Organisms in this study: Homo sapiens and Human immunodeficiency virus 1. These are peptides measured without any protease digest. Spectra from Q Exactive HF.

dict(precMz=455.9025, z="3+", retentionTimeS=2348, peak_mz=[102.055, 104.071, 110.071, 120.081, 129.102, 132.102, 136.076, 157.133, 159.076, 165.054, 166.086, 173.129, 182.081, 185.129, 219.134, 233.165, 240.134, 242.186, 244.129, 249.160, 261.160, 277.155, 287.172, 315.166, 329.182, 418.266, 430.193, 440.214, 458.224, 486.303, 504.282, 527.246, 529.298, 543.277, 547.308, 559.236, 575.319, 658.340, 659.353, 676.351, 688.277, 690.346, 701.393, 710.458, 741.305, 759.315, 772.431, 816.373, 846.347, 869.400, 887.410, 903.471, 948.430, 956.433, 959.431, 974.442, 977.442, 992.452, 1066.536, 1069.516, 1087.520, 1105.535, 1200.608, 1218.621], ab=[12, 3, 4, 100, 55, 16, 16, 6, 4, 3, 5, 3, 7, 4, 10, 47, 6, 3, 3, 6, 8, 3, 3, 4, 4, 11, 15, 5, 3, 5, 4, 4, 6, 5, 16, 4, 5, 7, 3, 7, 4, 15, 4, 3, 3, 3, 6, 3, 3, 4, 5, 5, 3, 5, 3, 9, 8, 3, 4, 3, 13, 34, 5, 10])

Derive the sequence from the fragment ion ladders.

Precursor m/z 455.9025, charge 3+, neutral mass 1364.686 Da.

y series, C-terminal end first, starting from the mass of water plus a proton (19.018):
y1 132.102: +113.084 = L/I
y2 219.134: +87.032 = S
y4 418.266: +199.132 = a gap consistent with A + K
y5 547.308: +129.042 = E
y6 676.351: +129.043 = E
y(n) 977.442: +301.091 = a gap consistent with D + W
y(n) 1105.535: +128.093 = K
y(n) 1218.621: +113.086 = L/I
End of the y ladder to MH+: 147.07 = F

From a start of one proton (1.007), the b ions read from the N-terminal end:
b2 261.160: +260.153 = a gap consistent with F + L/I
b4 504.282: +243.122 = a gap consistent with D + K, or R + S
b5 575.319: +71.037 = A
b6 690.346: +115.027 = D
b8 948.430: +258.084 = a mass that would fit E + E

From b 504.282, y 977.442 and the neutral mass: 115.02 = D

Putting the steps together: FLKDADEE<gap 199.132>SL. This is not a full sequence. Any L could be I.

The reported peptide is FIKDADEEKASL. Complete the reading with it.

199.132 = KA (calculated 199.132)
Total: 1364.682 Da calculated, 1364.686 Da from the precursor.

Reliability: very strong, 99%
Identified fragments: imm E = 102.055; imm F = 120.081; y1 = 132.102; int(AS) = 159.076; y2 = 219.134; a2 = 233.165; int(IK) = 242.186; b4-NH3^2 = 244.129; b2 = 261.160; int(KAS) = 287.172; int(KDA) = 315.166; int(EKA) = 329.182; y4 = 418.266; int(KDAD) = 430.193; int(EEKA) = 458.224; b4 = 504.282; y5-H2O = 529.298; y5 = 547.308; b5 = 575.319; y6-H2O = 658.340; y6 = 676.351; b6 = 690.346; b8 = 948.430; y9-H2O = 959.431; y9 = 977.442; y10-H2O = 1087.520; y10 = 1105.535; y11-H2O = 1200.608; y11 = 1218.621
Likely also present: IALYMASQPKNK [z=3] - b2 = 185.129; y4 = 486.303; y6 = 701.393; y7 = 772.431; y8 = 903.471; y9 = 1066.536